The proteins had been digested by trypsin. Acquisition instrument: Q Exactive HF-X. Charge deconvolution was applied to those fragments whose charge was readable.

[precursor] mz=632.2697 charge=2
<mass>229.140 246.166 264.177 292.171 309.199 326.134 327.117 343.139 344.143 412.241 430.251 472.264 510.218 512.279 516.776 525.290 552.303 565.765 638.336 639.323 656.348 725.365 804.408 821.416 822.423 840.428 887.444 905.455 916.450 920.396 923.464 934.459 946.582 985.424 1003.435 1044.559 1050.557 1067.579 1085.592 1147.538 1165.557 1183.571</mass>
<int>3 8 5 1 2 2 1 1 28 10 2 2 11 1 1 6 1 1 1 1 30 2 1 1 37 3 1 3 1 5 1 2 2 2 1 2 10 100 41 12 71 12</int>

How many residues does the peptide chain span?
Peptide length = 9 residues.

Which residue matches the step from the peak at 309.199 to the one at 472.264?
They sit 163.065 apart, and that matches tyrosine (Y) (residue mass 163.063).

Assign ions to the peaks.
309.199	y(2)
472.264	y(3)
656.348	y(5)
920.396	y(7)
344.143	b(2)
292.171	y(2)-NH3
638.336	y(5)-H2O
639.323	y(5)-NH3
725.365	y(6)-H3PO4
822.423	y(7)-H3PO4
1003.435	y(8)-H3PO4
246.166	b(2)-H3PO4
326.134	b(2)-H2O
327.117	b(2)-NH3
510.218	b(4)-H3PO4
985.424	b(8)-H3PO4

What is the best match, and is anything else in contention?
1. R[+6.0201]T[+79.9663]PS[+79.9663]PSYQR[+6.0201] (0.99)

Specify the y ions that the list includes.
y2, y3, y5 and y7.

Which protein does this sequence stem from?
Zinc finger CCCH domain-containing protein 13 (ZC3H13, Q5T200), residues 353 to 361.

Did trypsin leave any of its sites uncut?
Zero missed sites.